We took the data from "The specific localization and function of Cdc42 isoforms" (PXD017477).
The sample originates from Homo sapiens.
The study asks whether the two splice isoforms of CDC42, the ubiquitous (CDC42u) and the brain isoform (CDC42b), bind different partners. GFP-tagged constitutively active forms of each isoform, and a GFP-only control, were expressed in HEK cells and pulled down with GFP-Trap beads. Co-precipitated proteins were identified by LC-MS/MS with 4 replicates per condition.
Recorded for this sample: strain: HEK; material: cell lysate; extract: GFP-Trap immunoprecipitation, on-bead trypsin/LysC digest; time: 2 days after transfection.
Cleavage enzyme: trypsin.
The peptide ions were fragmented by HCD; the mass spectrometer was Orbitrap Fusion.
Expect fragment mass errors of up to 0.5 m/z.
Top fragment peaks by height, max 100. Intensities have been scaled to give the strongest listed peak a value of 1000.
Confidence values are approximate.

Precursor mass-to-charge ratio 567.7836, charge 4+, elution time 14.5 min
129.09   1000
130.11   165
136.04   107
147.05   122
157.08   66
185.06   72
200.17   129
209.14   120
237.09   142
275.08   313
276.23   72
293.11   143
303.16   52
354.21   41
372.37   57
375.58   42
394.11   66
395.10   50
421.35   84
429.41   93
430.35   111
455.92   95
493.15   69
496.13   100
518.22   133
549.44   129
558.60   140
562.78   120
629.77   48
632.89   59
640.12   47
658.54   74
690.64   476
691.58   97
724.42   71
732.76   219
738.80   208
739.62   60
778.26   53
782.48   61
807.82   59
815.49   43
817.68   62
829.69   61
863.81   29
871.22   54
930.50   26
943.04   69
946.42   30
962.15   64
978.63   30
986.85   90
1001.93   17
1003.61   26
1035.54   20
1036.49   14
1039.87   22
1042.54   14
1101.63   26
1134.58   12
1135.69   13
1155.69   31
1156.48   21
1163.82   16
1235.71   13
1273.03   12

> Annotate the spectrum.
y_1 at 147.05; y_4 at 372.37; y_8 at 815.49; y_12 at 1155.69; y_15(2+) at 738.80; y_15(3+) at 493.15; y_19(2+) at 943.04; y_20(2+) at 986.85; b_2 at 200.17; y_1-H2O at 129.09; y_4-H2O at 354.21; y_14(2+) or y_21(3+) at 690.64

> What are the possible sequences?
AKPSAAEHPSHGEGPARSEGPAK
How sure: 0.99

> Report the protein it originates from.
3'-5' RNA nuclease TATDN2 (TATDN2, Q93075), residues 210 to 232.

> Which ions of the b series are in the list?
b2.